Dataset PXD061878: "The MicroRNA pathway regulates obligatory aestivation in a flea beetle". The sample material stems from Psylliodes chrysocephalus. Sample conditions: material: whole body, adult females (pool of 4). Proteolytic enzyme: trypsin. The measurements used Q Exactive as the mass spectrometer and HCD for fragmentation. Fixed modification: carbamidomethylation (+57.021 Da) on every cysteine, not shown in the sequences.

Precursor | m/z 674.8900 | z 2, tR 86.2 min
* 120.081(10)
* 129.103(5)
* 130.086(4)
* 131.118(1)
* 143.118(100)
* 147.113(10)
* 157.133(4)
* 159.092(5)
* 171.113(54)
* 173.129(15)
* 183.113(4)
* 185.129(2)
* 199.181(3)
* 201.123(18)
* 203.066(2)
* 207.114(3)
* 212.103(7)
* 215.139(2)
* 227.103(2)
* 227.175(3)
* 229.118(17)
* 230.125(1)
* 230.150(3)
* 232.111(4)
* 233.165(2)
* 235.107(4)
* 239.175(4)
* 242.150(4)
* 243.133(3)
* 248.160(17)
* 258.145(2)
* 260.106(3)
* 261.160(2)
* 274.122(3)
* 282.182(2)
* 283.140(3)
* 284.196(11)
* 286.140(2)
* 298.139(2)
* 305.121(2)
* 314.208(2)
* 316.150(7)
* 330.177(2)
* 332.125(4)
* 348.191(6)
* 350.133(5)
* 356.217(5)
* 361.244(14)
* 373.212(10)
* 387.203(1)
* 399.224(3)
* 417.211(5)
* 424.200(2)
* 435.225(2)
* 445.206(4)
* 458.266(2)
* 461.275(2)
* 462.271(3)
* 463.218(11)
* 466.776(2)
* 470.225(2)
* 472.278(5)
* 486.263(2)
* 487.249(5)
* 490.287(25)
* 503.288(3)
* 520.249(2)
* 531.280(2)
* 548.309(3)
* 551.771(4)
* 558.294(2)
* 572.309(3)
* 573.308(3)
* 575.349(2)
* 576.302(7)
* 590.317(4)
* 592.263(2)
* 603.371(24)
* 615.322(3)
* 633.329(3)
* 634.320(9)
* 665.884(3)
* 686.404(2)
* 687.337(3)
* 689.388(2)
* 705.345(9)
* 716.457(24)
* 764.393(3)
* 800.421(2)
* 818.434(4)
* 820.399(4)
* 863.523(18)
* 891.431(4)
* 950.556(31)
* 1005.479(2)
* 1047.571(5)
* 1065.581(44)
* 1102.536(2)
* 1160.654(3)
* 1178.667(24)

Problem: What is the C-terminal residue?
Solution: Residue: lysine (K).

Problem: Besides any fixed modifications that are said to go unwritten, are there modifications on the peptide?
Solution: Modifications to report: none.

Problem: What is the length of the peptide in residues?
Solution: 12 residues.

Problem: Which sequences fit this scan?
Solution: GILDSFLIEITK [almost certain]

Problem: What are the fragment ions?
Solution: 147.11 -> y1 +K | 248.16 -> y2 +T | 361.24 -> y3 +I | 490.29 -> y4 +E | 603.37 -> y5 +I | 716.46 -> y6 +L | 863.52 -> y7 +F | 950.56 -> y8 +S | 1065.58 -> y9 +D | 1178.67 -> y10 +L | 171.11 -> b2 +GI | 284.20 -> b3 +L | 399.22 -> b4 +D | 633.33 -> b6 +SF | 129.10 -> y1-H2O | 130.09 -> y1-NH3 | 230.15 -> y2-H2O | 472.28 -> y4-H2O | 466.78 -> y8-H2O++ | 1047.57 -> y9-H2O | 1160.65 -> y10-H2O | 143.12 -> a2 | 665.88 -> parent-H2O++ | 199.18 -> int(IL-CO) | 201.12 -> int(LD-CO) | 203.07 -> int(DS) | 207.11 -> int(SF-CO) | 215.14 -> int(IT) | 227.18 -> int(IL) | 229.12 -> int(LD) | 233.17 -> int(FL-CO) | 235.11 -> int(SF) | 243.13 -> int(IE) | 261.16 -> int(FL) | 298.14 -> int(LDS-H2O) | 316.15 -> int(LDS) | 332.13 -> int(DSF-H2O) | 348.19 -> int(SFL) | 350.13 -> int(DSF) | 356.22 -> int(LIE) | 461.28 -> int(SFLI) | 463.22 -> int(LDSF) | 503.29 -> int(FLIE) | 120.08 -> imm(F)

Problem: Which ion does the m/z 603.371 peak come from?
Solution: Peak at m/z 603.371, assigned y5: the last 5 residues (IEITK), charge 1+.